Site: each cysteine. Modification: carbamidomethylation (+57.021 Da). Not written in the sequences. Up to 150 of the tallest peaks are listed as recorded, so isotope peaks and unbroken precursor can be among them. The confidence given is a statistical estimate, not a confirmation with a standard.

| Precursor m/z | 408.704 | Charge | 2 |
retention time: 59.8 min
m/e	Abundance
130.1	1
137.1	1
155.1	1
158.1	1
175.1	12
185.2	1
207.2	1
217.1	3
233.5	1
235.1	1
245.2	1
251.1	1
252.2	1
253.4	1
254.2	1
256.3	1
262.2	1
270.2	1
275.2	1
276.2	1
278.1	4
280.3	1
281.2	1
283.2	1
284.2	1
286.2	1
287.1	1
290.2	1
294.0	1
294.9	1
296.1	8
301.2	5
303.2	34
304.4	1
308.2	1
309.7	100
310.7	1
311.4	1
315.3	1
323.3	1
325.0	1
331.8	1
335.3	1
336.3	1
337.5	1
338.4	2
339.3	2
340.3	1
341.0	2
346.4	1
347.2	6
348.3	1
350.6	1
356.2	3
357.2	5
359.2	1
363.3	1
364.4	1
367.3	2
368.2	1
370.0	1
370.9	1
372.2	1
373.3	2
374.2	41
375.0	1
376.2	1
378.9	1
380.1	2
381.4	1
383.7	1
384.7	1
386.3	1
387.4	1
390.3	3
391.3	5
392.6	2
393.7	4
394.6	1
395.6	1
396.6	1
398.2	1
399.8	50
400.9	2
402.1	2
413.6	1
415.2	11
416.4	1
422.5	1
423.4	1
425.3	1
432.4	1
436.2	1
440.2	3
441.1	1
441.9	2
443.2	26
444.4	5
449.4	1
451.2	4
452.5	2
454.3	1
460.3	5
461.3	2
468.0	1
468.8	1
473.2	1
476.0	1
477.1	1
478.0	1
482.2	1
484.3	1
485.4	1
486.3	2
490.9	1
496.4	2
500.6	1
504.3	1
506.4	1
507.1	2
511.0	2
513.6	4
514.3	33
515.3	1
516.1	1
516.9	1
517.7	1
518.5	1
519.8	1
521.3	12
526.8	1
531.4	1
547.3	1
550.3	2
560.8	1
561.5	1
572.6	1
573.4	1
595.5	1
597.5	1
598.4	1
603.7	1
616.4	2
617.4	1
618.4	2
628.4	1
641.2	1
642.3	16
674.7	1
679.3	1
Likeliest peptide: [Gln->pyro-Glu]-QSPFAQR, very high
Formula: C36H53N11O11 | Monoisotopic mass: 815.3926 Da | Bonds covered: 5 of 6 | Protein: 5-methyltetrahydropteroyltriglutamate--homocysteine methyltransferase (metE, A6QE38) | Residues: 396-402 | Neutral mass: 815.393 Da | Order taken from the database: Q1-S2
Identified fragments: y1 (175.1); b3-18 (278.1); b3 (296.1); y2 (303.2); y5(2+) (309.7); y3-18 (356.2); y3-17 (357.2); y3 (374.2); precursor-18(2+) (399.8); a4 (415.2); b4 (443.2); a5 (486.3); b5 (514.3); b5+i (515.3); y4 (521.3); y5 (618.4); b6 (642.3)

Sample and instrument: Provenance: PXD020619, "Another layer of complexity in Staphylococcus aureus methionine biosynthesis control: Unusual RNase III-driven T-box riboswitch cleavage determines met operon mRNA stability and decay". The sample was taken from Staphylococcus aureus subsp. aureus str. Newman. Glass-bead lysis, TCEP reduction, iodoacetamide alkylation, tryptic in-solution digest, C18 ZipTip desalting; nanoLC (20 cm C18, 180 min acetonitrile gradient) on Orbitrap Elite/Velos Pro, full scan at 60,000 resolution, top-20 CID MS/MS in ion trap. The proteins underwent trypsin digestion. The fragments were produced by CID. Fragments were measured at unit resolution, so match them within 0.5 m/z.